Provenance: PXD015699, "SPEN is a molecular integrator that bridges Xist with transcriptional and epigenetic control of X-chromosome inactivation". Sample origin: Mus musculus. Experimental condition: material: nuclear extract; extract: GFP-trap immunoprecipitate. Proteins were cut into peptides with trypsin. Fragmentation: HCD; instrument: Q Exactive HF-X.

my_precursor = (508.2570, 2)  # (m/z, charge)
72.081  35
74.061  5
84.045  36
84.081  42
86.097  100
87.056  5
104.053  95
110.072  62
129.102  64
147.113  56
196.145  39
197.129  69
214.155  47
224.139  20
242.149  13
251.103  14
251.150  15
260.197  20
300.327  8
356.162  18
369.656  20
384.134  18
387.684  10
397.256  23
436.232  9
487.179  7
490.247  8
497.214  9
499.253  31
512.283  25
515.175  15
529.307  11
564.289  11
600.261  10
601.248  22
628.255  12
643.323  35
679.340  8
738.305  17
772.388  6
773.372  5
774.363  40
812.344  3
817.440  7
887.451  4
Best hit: QLMMDHIK (high, 99%)
Modified residues: none
Chemical formula: C43H74N12O12S2
Precursor error: +0.4 ppm
Matched intensity: 76%
Cleavages seen: 7 of 7
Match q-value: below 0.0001
Protein match: Zinc finger protein 532 (Zfp532, S4R2I9)
Taxon: Mus musculus
Precursor neutral mass: 1014.499 Da
Explained peaks:
- Q-NH3 immonium, 84.045
- K-NH3 immonium, 84.081
- L/I immonium, 86.097
- M immonium, 104.053
- H immonium, 110.072
- y1-H2O, 129.102
- y1, 147.113
- a2, 214.155
- b2-H2O, 224.139
- b2, 242.149
- internal HI, 251.150
- y2, 260.197
- b3-NH3, 356.162
- b6-H2O++, 369.656
- internal MDH, 384.134
- y6++, 387.684
- y3, 397.256
- internal MDHI, 497.214
- precursor-H2O++, 499.253
- y4, 512.283
- internal MMDH, 515.175
- b5-H2O, 601.248
- y5, 643.323
- b6-H2O, 738.305
- y6, 774.363
- y7, 887.451